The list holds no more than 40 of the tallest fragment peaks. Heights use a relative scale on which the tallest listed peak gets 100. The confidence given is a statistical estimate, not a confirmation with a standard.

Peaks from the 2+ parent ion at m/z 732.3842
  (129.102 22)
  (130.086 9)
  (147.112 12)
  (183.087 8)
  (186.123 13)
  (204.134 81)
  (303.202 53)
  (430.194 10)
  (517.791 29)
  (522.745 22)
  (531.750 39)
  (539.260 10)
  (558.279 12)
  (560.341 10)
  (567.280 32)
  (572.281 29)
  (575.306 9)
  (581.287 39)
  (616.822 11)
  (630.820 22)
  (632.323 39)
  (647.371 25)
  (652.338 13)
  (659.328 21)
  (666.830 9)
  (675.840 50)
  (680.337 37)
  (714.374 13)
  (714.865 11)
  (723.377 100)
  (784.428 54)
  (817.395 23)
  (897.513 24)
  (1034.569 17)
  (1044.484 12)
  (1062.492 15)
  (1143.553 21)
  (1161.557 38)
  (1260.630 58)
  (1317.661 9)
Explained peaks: {"y1": 147.112, "y2": 204.134, "y3": 303.202, "y6": 560.341, "y7": 647.371, "y8": 784.428, "y9": 897.513, "y10": 1034.569, "y10²⁺": 517.791, "y11²⁺": 575.306, "y13²⁺": 632.323, "y14²⁺": 675.840, "b5": 430.194, "b7": 680.337, "b8": 817.395, "b11": 1062.492, "b11²⁺": 531.750, "b12": 1161.557, "b12²⁺": 581.287, "b13": 1260.630, "b13²⁺": 630.820, "b14": 1317.661, "b14²⁺": 659.328, "y1-H2O": 129.102, "y1-NH3": 130.086, "y2-H2O": 186.123, "y14-H2O²⁺": 666.830, "b11-H2O": 1044.484, "b11-H2O²⁺": 522.745, "b12-H2O": 1143.553, "b12-H2O²⁺": 572.281, "a7": 652.338, "prec-H2O²⁺": 723.377}
Top hit: LSGGDHLHSGTVVGK (99%)
Chemical formula: C62H102N20O21 | Monoisotopic mass: 1462.7528 Da | Explained intensity: 91% | Bond coverage: 12 of 14 | Neutral mass: 1462.754 Da | Residues whose order the peaks leave open: G10-T11

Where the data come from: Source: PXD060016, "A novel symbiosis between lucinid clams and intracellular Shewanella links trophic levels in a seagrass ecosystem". Gill proteins extracted in SDT buffer and digested with trypsin by FASP; 800 ng of peptides separated on a 75 cm C18 column with a 140 min gradient; Q Exactive HF data-dependent top-15 HCD acquisition. Sample details: organism: Loripes orbiculatus with symbionts (Candidatus Thiodiazotropha taylori, Shewanella sp.); material: gill tissue; setting: intertidal seagrass sediment. Enzyme used for proteolysis: trypsin. Recorded with HCD fragmentation (instrument: Q Exactive HF).